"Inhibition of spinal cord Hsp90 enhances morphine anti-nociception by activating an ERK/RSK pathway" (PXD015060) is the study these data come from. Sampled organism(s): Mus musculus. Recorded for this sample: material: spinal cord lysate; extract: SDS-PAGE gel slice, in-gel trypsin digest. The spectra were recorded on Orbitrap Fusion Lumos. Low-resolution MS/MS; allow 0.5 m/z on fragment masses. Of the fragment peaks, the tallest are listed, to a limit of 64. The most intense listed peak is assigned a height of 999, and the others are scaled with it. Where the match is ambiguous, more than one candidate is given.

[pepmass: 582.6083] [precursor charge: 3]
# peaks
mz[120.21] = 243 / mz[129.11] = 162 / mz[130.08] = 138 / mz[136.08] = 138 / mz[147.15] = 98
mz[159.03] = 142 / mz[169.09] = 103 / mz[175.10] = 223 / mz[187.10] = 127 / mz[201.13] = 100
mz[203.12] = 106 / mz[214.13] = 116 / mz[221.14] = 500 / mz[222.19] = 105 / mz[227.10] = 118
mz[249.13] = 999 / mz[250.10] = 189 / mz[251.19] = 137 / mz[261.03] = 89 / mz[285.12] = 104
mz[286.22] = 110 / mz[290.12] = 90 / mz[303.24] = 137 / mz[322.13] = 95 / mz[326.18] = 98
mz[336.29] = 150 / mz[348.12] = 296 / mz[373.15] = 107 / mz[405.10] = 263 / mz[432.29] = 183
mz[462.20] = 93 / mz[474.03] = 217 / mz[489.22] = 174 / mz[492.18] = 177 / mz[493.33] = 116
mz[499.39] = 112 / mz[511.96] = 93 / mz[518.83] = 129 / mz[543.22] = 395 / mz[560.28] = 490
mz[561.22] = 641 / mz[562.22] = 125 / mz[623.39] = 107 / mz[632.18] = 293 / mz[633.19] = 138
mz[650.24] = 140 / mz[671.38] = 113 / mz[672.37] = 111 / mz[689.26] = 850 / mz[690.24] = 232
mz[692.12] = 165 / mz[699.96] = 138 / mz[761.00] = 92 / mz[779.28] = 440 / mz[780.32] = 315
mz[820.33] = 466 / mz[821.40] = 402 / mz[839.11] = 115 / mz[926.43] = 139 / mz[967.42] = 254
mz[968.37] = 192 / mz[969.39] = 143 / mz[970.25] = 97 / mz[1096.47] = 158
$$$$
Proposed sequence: (-nh3)-QHVGSSAEFMEAWRK
Confidence: high
Other possibilities: none in contention
Intensity explained: 61%
Bonds covered: 13 of 14
Taxon: Mus musculus
Residues whose order the peaks leave open: Q1-H2
Matched peaks: {"147.15": "y1", "159.03": "immonium W", "203.12": "b4(2+)", "221.14": "a2", "249.13": "b2", "285.12": "y2-18", "290.12": "b6(2+)", "303.24": "y2", "348.12": "b3", "405.10": "b4", "489.22": "y3", "492.18": "b5", "543.22": "y4-17", "560.28": "y4", "561.22": "b6-18", "632.18": "b7-18", "633.19": "b7-18 isotope", "650.24": "b7", "671.38": "y11(2+) or y5-18", "689.26": "y5", "690.24": "y5 isotope", "699.96": "y12(2+)", "779.28": "b8", "820.33": "y6", "926.43": "b9", "967.42": "y7", "968.37": "y7 isotope", "1096.47": "y8"}